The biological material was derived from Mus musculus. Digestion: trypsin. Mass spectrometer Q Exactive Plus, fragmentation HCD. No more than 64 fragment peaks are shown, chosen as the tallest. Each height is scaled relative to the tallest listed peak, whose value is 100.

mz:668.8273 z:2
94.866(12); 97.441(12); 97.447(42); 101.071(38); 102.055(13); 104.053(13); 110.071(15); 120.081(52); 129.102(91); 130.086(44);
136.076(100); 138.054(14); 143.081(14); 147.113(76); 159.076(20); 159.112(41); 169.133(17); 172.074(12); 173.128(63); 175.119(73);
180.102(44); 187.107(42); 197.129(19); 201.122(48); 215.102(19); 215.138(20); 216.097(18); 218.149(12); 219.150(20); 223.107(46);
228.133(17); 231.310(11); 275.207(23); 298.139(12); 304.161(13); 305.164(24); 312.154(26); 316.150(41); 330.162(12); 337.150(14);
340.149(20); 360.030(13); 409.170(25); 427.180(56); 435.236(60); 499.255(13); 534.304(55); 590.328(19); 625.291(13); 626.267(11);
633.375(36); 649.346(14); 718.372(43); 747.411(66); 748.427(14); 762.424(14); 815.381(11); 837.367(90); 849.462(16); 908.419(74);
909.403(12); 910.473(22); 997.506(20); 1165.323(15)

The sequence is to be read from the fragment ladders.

Neutral mass 1335.640 Da (precursor m/z 668.8273, 2+).

y series, read from the C-terminus, beginning at water plus a proton (19.018):
y1 147.113: +128.095 = K
y2 275.207: +128.094 = K
y3 435.236: +160.029 = C(+57.02)
y4 534.304: +99.068 = V
y5 633.375: +99.071 = V
y6 747.411: +114.036 = N
y7 910.473: +163.062 = Y
y8 997.506: +87.033 = S
Taking the last y ion from MH+ leaves 339.14 = an unassigned stretch

b series (read from the N-terminus; start 1.007, a proton):
b? 340.149: +339.142 = an unassigned stretch
b? 427.180: +87.031 = S

Together the steps give (339.142 Da)SYNVVC[+57.0215]KK, with each open stretch written as its mass.

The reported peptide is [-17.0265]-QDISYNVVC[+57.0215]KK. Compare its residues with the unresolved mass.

The gap of 339.142 is [-17.0265]-QDI, calculated 339.143.
Calculated mass 1335.649 Da; observed 1335.640 Da.

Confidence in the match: good, 90%
Peak annotations: imm(Q) at 101.071, y1-H2O at 129.102, y1-NH3 at 130.086, imm(Y) at 136.076, y1 at 147.113, y2 at 275.207, internal DIS-H2O at 298.139, a3 at 312.154, internal DIS at 316.150, b3 at 340.149, b4-H2O at 409.170, b4 at 427.180, y3 at 435.236, y8^2 at 499.255, y4 at 534.304, y5 at 633.375, y6 at 747.411, y7 at 910.473, y8 at 997.506